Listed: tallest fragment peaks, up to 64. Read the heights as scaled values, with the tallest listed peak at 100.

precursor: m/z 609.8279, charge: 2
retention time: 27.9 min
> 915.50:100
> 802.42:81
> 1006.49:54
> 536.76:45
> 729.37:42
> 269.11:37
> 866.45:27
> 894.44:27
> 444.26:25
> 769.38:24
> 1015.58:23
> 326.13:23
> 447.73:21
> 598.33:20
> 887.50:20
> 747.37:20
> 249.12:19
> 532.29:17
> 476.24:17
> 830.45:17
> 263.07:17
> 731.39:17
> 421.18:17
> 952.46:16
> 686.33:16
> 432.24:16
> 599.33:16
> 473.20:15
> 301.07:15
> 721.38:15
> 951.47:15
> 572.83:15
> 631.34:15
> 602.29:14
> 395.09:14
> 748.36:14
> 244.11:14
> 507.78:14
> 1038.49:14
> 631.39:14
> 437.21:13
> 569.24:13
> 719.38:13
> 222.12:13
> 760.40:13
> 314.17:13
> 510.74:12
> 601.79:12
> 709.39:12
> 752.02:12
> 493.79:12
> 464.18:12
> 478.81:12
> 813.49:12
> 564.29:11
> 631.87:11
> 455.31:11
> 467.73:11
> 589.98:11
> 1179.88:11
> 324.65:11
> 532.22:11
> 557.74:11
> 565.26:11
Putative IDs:
* VINDRFGIVEG (weak)
* VLNDRFGIVEG (weak)
Fragment annotation (best match): 507.78 = b9^2, 598.33 = b5, 760.40 = y7-NH3, 802.42 = b7, 915.50 = b8, 1006.49 = y9

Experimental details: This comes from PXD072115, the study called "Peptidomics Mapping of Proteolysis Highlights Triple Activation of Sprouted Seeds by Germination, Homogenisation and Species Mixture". MS used: timsTOF Pro.